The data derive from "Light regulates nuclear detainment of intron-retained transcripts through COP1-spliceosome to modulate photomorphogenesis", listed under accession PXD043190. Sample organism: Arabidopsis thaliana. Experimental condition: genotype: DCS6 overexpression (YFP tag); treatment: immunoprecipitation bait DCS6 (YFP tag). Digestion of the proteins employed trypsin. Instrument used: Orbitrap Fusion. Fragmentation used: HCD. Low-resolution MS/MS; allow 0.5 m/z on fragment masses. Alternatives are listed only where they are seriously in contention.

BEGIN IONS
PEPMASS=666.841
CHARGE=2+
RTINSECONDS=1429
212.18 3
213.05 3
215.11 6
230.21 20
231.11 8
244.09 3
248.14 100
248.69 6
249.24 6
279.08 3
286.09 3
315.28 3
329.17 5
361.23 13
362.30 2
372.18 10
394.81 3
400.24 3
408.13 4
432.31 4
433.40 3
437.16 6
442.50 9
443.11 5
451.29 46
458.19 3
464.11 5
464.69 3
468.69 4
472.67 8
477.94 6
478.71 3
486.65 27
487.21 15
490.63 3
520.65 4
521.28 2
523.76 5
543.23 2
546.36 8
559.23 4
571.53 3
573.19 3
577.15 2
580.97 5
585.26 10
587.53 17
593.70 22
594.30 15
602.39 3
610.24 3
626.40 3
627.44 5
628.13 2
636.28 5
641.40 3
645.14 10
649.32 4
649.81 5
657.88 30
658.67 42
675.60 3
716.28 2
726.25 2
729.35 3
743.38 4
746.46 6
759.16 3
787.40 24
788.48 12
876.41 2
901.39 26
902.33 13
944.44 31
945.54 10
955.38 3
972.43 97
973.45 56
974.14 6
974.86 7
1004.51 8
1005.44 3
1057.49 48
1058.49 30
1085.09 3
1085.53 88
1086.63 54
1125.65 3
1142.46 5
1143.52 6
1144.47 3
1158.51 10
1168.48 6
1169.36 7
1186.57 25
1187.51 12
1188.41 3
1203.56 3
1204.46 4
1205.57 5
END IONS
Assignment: ATREEAENAITK 0.99
Modified residues: none
Formula: C54H93N17O22
Matched intensity: 64%
Termini: one end was not made by the enzyme
Stretches of unproven order: A1-R3, A6-E7
Identified fragments: 248.14 is y2 +TK; 361.23 is y3 +I; 432.31 is y4 +A; 546.36 is y5 +N; 746.46 is y7 +AE; 1004.51 is y9 +EE; 329.17 is b3 +ATR; 458.19 is b4 +E; 787.40 is b7 +EAE; 901.39 is b8 +N; 451.29 is b8²⁺; 972.43 is b9 +A; 486.65 is b9²⁺; 1085.53 is b10 +I; 1186.57 is b11 +T; 593.70 is b11²⁺; 230.21 is y2-H2O; 729.35 is y7-NH3; 1143.52 is y10-NH3; 955.38 is b9-NH3; 1168.48 is b11-H2O; 559.23 is a5; 657.88 is parent-H2O²⁺; 658.67 is parent-NH3²⁺; 362.30 is y3 M+1; 788.48 is b7 M+1; 902.33 is b8 M+1; 973.45 is b9 M+1; 1005.44 is y9 M+1; 1086.63 is b10 M+1; 1144.47 is y10-NH3 M+1; 1187.51 is b11 M+1